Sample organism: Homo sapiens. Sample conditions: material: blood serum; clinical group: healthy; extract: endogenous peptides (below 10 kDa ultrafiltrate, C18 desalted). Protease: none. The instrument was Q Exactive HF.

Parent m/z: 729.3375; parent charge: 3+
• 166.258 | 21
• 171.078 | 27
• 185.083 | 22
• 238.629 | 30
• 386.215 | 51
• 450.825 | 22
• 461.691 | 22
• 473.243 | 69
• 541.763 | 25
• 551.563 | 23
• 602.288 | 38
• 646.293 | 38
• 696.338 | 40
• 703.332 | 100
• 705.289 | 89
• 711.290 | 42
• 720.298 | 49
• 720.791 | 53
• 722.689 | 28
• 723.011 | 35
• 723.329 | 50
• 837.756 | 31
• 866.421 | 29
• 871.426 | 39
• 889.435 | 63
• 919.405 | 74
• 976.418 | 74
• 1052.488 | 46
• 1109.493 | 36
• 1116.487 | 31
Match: EITRGGSTSYGTGSETESPRN
ID confidence: strong, 90%
Modifications: none | Monoisotopic mass: 2184.9883 Da | Precursor error: +1.1 ppm | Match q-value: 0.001 | Source protein: Fibrinogen alpha chain (FGA, P02671) | Observed mass: 2184.991 Da
Fragment annotation: 386.215 (y3), 473.243 (y4), 602.288 (y5), 703.332 (y6), 723.329 (precursor-H2O³⁺), 871.426 (b9-H2O), 889.435 (b9), 919.405 (y8), 976.418 (y9), 1052.488 (b10), 1109.493 (b11), 1116.487 (y11-H2O)